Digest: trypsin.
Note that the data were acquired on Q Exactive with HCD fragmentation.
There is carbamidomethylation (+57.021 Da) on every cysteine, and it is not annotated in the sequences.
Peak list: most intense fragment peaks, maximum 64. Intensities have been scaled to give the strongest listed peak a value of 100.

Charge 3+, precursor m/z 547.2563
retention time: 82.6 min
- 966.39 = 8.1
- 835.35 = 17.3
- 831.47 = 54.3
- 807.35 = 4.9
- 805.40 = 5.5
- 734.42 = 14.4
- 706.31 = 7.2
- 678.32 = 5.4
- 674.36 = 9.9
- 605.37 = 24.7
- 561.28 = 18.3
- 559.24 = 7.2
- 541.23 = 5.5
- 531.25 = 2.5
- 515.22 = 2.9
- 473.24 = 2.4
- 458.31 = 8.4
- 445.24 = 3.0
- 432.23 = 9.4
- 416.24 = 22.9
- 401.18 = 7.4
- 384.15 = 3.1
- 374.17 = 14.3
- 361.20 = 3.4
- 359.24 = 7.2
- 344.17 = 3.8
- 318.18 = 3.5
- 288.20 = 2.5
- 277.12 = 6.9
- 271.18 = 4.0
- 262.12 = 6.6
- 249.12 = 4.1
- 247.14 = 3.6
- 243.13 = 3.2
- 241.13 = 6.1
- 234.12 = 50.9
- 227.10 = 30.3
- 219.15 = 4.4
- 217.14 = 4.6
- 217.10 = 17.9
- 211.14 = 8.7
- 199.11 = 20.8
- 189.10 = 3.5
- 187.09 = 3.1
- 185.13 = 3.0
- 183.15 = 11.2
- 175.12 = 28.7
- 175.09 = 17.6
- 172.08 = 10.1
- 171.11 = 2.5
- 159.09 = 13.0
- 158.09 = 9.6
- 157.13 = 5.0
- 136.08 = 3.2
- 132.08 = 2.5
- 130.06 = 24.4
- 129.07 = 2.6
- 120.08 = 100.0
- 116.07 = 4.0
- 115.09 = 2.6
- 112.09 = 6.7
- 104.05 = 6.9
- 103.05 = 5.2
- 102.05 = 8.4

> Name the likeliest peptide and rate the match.
REDGTFEMIEAWR
Match confidence: almost certain

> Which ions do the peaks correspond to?
175.12,y1
361.20,y2
432.23,y3
561.28,y4
674.36,y5
805.40,y6
401.18,b3
559.24,b5
706.31,b6
835.35,b7
966.39,b8
158.09,y1-NH3
344.17,y2-NH3
384.15,b3-NH3
541.23,b5-H2O
531.25,a5
678.32,a6
374.17,internal EMI
102.05,immonium E
104.05,immonium M
112.09,immonium R-NH3
120.08,immonium F
159.09,immonium W
Probably co-isolated: NFPEFVALR, charge 2, m/z 546.80; its peaks: b2 262.12, y2 288.20, y3 359.24, y4 458.31, y5 605.37, y6 734.42, y7 831.47